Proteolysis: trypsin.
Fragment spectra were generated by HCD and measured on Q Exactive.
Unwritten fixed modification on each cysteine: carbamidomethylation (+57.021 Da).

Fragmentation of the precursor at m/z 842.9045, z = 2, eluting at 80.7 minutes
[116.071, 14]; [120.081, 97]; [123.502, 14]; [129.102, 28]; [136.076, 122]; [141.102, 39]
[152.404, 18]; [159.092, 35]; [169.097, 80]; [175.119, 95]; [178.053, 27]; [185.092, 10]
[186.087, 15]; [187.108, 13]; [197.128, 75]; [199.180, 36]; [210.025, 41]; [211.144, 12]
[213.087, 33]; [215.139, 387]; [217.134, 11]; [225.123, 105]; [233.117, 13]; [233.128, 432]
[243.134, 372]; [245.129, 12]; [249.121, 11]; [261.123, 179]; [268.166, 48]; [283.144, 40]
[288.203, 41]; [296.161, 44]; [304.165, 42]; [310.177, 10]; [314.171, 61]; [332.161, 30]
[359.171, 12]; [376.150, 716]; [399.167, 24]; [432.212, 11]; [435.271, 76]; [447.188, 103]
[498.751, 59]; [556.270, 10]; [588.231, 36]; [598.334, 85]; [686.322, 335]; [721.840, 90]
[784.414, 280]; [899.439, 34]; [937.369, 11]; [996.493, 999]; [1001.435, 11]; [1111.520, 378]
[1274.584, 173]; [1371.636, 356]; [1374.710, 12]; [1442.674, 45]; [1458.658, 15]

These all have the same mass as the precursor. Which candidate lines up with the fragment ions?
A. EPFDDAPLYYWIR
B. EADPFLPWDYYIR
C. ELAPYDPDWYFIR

C fits best. b and y ions matched to peaks: 2 for A, 2 for B and 17 for C.

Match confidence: very strong, 99%
Explained peaks: y7 = 996.493 | int(PYD) = 376.150 | int(PY-CO) = 233.128 | a2 = 215.139 | y8 = 1111.520 | b2 = 243.134 | y10 = 1371.636 | y10++ = 686.322 | y5 = 784.414 | int(PY) = 261.123 | y9 = 1274.584 | Imm-Y = 136.076 | b2-H2O = 225.123 | int(APYD) = 447.188 | Imm-F = 120.081 | y1 = 175.119 | y11++ = 721.840 | y4 = 598.334 | int(AP) = 169.097 | y3 = 435.271 | b3 = 314.171 | y7++ = 498.751 | y11 = 1442.674 | b3-H2O = 296.161 | y2 = 288.203 | int(AP-CO) = 141.102 | int(PYDPD) = 588.231 | Imm-W = 159.092 | y6 = 899.439 | int(DP) = 213.087 | int(APY) = 332.161 | int(PDW) = 399.167 | int(DP-CO) = 185.092 | y8++ = 556.270